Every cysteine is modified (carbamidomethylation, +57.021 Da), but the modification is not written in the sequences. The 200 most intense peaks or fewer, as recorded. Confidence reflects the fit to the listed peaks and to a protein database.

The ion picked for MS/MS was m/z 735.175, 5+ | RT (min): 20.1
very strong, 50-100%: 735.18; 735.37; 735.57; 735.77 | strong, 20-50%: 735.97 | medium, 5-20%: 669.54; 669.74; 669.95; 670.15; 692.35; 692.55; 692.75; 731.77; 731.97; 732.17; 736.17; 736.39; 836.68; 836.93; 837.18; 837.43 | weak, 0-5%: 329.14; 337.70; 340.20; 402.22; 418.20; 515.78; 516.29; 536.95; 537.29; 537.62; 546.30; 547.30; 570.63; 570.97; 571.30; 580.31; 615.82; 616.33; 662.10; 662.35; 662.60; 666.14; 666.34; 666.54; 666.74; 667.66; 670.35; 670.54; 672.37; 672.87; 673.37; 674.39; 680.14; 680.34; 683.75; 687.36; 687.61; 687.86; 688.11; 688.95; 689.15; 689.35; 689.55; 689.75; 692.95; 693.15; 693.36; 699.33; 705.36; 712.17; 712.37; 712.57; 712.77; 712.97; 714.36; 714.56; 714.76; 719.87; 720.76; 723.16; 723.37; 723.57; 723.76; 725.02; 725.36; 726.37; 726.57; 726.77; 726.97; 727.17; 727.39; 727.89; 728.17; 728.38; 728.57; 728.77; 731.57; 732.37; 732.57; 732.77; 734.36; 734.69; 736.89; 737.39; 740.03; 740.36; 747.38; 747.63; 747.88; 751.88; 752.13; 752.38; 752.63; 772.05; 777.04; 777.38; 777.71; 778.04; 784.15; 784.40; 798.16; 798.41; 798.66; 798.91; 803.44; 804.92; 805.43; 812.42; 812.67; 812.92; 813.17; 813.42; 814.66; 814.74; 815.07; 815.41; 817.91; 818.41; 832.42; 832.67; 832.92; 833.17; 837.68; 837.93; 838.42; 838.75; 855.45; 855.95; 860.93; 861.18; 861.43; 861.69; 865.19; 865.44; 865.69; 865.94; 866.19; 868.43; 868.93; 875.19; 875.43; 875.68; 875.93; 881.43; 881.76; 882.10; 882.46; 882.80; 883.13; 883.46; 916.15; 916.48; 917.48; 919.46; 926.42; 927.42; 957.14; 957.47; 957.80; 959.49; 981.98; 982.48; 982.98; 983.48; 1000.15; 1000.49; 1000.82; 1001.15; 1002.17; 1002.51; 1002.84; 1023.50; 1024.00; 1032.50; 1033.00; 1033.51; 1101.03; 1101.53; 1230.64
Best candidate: DVNPGGKEETPGQRPAVTETHQLAELNEKKNER
Reliability: high, 90%
Modifications: none; Molecular formula: C153H251N49O56; Bonds covered: 18 of 32; Protein match: Serine/arginine repetitive matrix protein 2 (SRRM2, Q9UQ35); Location: 102-134; Organism: Homo sapiens; Order not shown by the fragments: P4-K7, P11-E19, N31-R33
Peaks accounted for:
* 329.14 = b3
* 337.70 = y5²⁺
* 340.20 = internal-PGGK
* 402.22 = y6²⁺
* 418.20 = y3
* 515.78 = y8²⁺
* 516.29 = y8²⁺ isotope
* 536.95 = y13³⁺
* 537.29 = y13³⁺ isotope
* 537.62 = y13³⁺ 2nd isotope
* 546.30 = y4
* 547.30 = y4 isotope
* 570.63 = y14³⁺
* 570.97 = y14³⁺ isotope
* 571.30 = y14³⁺ 2nd isotope
* 580.31 = y9²⁺
* 615.82 = y10²⁺
* 616.33 = y10²⁺ isotope
* 669.54 = y30⁵⁺
* 669.74 = y30⁵⁺ isotope
* 669.95 = y30⁵⁺ 2nd isotope
* 670.15 = y30⁵⁺ 3rd isotope
* 672.37 = y11²⁺
* 672.87 = y11²⁺ isotope
* 673.37 = y11²⁺ 2nd isotope
* 674.39 = y5
* 692.35 = y31⁵⁺
* 692.55 = y31⁵⁺ isotope
* 692.75 = y31⁵⁺ 2nd isotope
* 692.95 = y31⁵⁺ 3rd isotope
* 712.17 = y32⁵⁺
* 712.37 = y32⁵⁺ isotope
* 712.57 = y32⁵⁺ 2nd isotope
* 712.77 = y32⁵⁺ 3rd isotope
* 727.39 = y12-H2O²⁺
* 727.89 = y12-NH3²⁺
* 731.57 = precursor-H2O⁵⁺
* 731.77 = precursor-NH3⁵⁺
* 731.97 = precursor-NH3⁵⁺ isotope
* 732.17 = precursor-NH3⁵⁺ 2nd isotope
* 732.37 = precursor-NH3⁵⁺ 3rd isotope
* 735.18 = precursor⁵⁺
* 735.37 = precursor⁵⁺ isotope
* 735.57 = precursor⁵⁺ 2nd isotope
* 735.77 = precursor⁵⁺ 3rd isotope
* 777.04 = b22³⁺
* 777.38 = b22³⁺ isotope
* 777.71 = b22³⁺ 2nd isotope
* 778.04 = b22³⁺ 3rd isotope
* 803.44 = y6
* 804.92 = y13²⁺
* 805.43 = y13²⁺ isotope
* 814.74 = b23³⁺
* 815.07 = b23³⁺ isotope
* 815.41 = b23³⁺ 2nd isotope
* 838.42 = b24³⁺
* 838.75 = b24³⁺ isotope
* 855.45 = y14²⁺
* 855.95 = y14²⁺ isotope
* 881.43 = b25³⁺
* 881.76 = b25³⁺ isotope
* 882.10 = b25³⁺ 2nd isotope
* 882.46 = y23³⁺
* 882.80 = y23³⁺ isotope
* 883.13 = y23³⁺ 2nd isotope
* 883.46 = y23³⁺ 3rd isotope
* 916.15 = y24³⁺
* 916.48 = y24³⁺ isotope
* 917.48 = y7
* 926.42 = b9
* 927.42 = b9 isotope
* 957.14 = b27³⁺
* 957.47 = b27³⁺ isotope
* 957.80 = b27³⁺ 2nd isotope
* 981.98 = b19²⁺
* 982.48 = b19²⁺ isotope
* 982.98 = b19²⁺ 2nd isotope
* 983.48 = b19²⁺ 3rd isotope
* 1000.15 = b28³⁺
* 1000.49 = b28³⁺ isotope
* 1000.82 = b28³⁺ 2nd isotope
* 1001.15 = b28³⁺ 3rd isotope
* 1002.17 = y26³⁺
* 1002.51 = y26³⁺ isotope
* 1002.84 = y26³⁺ 2nd isotope
* 1023.50 = b20-H2O²⁺
* 1024.00 = b20-H2O²⁺ isotope
* 1032.50 = b20²⁺
* 1033.00 = b20²⁺ isotope
* 1033.51 = b20²⁺ 2nd isotope
* 1101.03 = b21²⁺
* 1101.53 = b21²⁺ isotope
* 1230.64 = y10

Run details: Species of origin: Homo sapiens. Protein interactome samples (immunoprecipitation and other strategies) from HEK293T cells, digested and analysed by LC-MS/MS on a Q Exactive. Sample details: strain: HEK293T; material: cells. Proteolytic enzyme: trypsin. Precursors were fragmented using HCD.